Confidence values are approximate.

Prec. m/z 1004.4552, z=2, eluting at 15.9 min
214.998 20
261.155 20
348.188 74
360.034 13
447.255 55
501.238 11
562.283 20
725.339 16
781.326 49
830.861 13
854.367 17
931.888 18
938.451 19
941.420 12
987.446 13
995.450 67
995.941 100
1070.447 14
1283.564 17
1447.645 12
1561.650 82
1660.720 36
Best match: GTRGEHSESEGGVYDVSNK (99%)
Modifications: none | Error: +1.4 ppm | Cleavages seen: 10 of 18 | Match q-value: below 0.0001 | Observed mass: 2006.896 Da | Residues whose order the peaks leave open: G1-E5, H6-S7, G11-V13, N18-K19
Annotation:
261.155 → y2
348.188 → y3
447.255 → y4
501.238 → b5
562.283 → y5
725.339 → b7
781.326 → b15^2
830.861 → b16^2
854.367 → b8
938.451 → y9
941.420 → b9
995.450 → precursor-18^2
995.941 → precursor-17^2
1070.447 → b10
1283.564 → b13
1561.650 → b15
1660.720 → b16

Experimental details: The sample material stems from Nasonia vitripennis. Proteolysis was carried out with trypsin. Spectra from Q Exactive HF.